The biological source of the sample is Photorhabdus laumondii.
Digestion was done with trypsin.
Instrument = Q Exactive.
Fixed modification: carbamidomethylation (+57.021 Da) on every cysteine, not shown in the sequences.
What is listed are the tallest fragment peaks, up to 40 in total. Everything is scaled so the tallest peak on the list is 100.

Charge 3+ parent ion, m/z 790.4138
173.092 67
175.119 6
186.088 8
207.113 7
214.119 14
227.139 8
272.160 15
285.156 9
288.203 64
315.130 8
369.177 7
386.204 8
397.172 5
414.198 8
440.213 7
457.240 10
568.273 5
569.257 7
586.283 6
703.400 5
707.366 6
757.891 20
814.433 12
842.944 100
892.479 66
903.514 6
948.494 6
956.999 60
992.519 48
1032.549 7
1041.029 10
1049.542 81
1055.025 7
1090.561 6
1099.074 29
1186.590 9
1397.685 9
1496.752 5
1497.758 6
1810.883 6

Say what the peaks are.
173.092: b(2)
175.119: y(1)
186.088: int NA
214.119: int VN
272.160: b(3)
285.156: int AVN
288.203: y(2)
315.130: int NAE
369.177: b(4)-NH3
386.204: b(4)
414.198: int VNAE
440.213: b(5)-NH3
457.240: b(5)
568.273: b(6)-H2O
569.257: b(6)-NH3
586.283: b(6)
707.366: y(12)^2+
757.891: y(13)^2+
814.433: y(14)^2+
842.944: y(15)^2+
892.479: y(16)^2+
948.494: b(18)^2+
956.999: y(17)^2+
992.519: y(18)^2+
1041.029: y(19)-NH3^2+
1049.542: y(19)^2+
1090.561: y(20)-NH3^2+
1099.074: y(20)^2+
1186.590: y(10)
1496.752: y(13)-H2O
1497.758: y(13)-NH3

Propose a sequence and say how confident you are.
TAVNAEVGITARPLEMQNADLR
P(correct): 0.99

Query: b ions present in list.
b2, b3, b4, b5, b6 and b18.